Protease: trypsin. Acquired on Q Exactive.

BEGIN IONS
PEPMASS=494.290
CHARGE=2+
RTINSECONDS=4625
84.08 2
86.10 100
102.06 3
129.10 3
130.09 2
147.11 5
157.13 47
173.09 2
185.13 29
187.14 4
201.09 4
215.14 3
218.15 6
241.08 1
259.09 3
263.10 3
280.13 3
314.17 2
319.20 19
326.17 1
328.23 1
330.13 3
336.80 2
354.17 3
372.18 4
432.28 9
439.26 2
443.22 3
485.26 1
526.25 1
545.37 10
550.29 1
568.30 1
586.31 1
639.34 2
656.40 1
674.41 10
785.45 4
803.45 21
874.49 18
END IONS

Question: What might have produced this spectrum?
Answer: {"LAEELLTAK": "firm, 99%"}

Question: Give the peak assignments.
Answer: immonium K-NH3 at 84.08 | immonium L/I at 86.10 | immonium E at 102.06 | y1-H2O at 129.10 | y1-NH3 at 130.09 | y1 at 147.11 | a2 at 157.13 | int. TA at 173.09 | b2 at 185.13 | int. LT-CO at 187.14 | int. AE at 201.09 | int. LT at 215.14 | y2 at 218.15 | int. EE-H2O at 241.08 | int. EE at 259.09 | b3 at 314.17 | y3 at 319.20 | int. LLT at 328.23 | int. AEE at 330.13 | int. EEL-H2O at 354.17 | int. EEL at 372.18 | y4 at 432.28 | b4 at 443.22 | int. EELL at 485.26 | y5 at 545.37 | y6-H2O at 656.40 | y6 at 674.41 | y7-H2O at 785.45 | y7 at 803.45 | y8 at 874.49